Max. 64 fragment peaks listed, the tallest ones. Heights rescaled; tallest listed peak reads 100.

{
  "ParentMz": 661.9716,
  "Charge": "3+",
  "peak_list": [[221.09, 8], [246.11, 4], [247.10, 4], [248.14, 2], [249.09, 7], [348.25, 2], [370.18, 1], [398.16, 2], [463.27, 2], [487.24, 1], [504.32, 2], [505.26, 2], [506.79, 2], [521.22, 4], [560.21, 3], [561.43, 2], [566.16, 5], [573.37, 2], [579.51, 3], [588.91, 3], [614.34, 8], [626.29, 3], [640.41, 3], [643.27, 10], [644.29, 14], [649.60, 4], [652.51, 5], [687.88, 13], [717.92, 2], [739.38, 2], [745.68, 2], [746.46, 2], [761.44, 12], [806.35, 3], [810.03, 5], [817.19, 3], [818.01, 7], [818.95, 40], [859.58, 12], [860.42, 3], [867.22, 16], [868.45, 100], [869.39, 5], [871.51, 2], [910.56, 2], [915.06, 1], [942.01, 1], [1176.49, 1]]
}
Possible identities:
* TFVDFFSQC(+57.02)LHEEYR(+6.02) (near certain, 99%)
PTMs: carbamidomethylation on C9 and a heavy SILAC label on R15
Chemical formula: C84[13C]6H124N22O27S
Precursor mass error: +0.1 ppm
Bonds covered: 4 of 14
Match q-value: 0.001
From protein: Very-long-chain 3-oxoacyl-CoA reductase (HSD17B12, Q53GQ0)
Organism: Homo sapiens
Precursor neutral mass: 1982.893 Da
Assigned peaks: 221.09 a2 | 249.09 b2 | 348.25 b3 | 463.27 b4 | 579.51 y13^3 | 687.88 y10^2 | 761.44 y11^2 | 810.03 y12-H2O^2 | 818.95 y12^2 | 859.58 y13-H2O^2 | 868.45 y13^2

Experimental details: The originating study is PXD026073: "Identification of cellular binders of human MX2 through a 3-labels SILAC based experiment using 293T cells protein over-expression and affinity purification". The sample derives from Homo sapiens. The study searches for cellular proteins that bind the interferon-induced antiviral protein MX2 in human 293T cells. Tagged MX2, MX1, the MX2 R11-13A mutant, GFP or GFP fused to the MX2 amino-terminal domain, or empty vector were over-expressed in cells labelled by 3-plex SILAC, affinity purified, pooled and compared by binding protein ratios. Conditions of this sample: strain: 293T; material: cell lysate; extract: streptavidin affinity purification. Digested with trypsin. The instrument used was LTQ Orbitrap Velos. Fragments were measured at unit resolution, so match them within 0.5 m/z.